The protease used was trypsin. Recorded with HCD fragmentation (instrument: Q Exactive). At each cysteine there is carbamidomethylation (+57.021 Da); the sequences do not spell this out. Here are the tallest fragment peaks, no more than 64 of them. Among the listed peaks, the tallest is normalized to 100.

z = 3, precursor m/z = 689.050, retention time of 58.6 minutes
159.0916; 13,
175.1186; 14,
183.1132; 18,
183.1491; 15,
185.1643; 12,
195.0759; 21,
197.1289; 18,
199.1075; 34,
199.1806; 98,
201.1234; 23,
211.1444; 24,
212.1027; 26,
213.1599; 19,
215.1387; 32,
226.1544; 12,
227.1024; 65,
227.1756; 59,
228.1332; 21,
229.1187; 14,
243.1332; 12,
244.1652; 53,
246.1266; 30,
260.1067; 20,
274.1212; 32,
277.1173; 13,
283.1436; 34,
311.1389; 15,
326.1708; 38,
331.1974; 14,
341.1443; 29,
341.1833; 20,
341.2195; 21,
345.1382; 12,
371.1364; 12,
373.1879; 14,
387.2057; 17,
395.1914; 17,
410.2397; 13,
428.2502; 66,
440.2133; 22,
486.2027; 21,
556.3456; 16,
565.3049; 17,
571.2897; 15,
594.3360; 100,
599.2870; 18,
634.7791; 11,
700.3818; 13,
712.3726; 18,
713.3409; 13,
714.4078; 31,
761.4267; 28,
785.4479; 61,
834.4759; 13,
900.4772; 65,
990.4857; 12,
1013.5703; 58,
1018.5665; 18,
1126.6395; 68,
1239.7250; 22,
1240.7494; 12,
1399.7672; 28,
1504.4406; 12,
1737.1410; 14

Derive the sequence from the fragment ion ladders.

Charge 3+ and m/z 689.050 put the neutral mass of the precursor at 2064.128 Da.

Series: y; read from: C-terminus; start: water plus a proton (19.018):
y2 244.1652: +225.1474 = possibly K + P (order not shown)
y3 331.1974: +87.0322 = S
y4 428.2502: +97.0528 = P
y5 556.3456: +128.0954 = K
y7 714.4078: +158.0622 = possibly A + S, or G + T (order not shown)
y8 785.4479: +71.0401 = A
y9 900.4772: +115.0293 = D
y10 1013.5703: +113.0931 = L/I
y11 1126.6395: +113.0692 = L/I
y12 1239.7250: +113.0855 = L/I
y13 1399.7672: +160.0422 = C(+57.02)
Step from the last y ion to MH+: 665.37 = an unresolved gap

b ions read from the N-terminal end; the starting point is a proton (1.007):
b2 227.1756: +226.1683 = a mass that would fit L/I + L/I
b3 341.2195: +114.0439 = N

Given the precursor mass, the b ion at 341.2195 and the y ion at 1399.7672 break bonds that are 325.16 apart: an unresolved gap

The steps fix <gap 226.1683>N<gap 325.16>CLLLDA<gap 158.0622>KPS<gap 225.1474>, where a mass stands for residues that they leave open. Read L as L or I.

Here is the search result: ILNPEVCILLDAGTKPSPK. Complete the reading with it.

The gap of 226.1683 is IL, calculated 226.168.
The gap of 325.16 is PEV, calculated 325.164.
The gap of 158.0622 is GT, calculated 158.069.
The gap of 225.1474 is PK, calculated 225.148.
Total: 2064.129 Da calculated, 2064.128 Da from the precursor.

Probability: 0.99
Fragment ions: a2 (199.1806), y2-H2O (226.1544), b2 (227.1756), y2 (244.1652), int. PEV (326.1708), y3 (331.1974), int. NPE (341.1443), b3 (341.2195), int. DAGT (345.1382), int. VCI (373.1879), int. CIL (387.2057), y4-H2O (410.2397), y4 (428.2502), int. NPEV (440.2133), int. PEVC (486.2027), y5 (556.3456), int. PEVCI (599.2870), y13++ (700.3818), int. PEVCIL (712.3726), y7 (714.4078), y8 (785.4479), y9 (900.4772), y10 (1013.5703), y11 (1126.6395), y12 (1239.7250), y13 (1399.7672)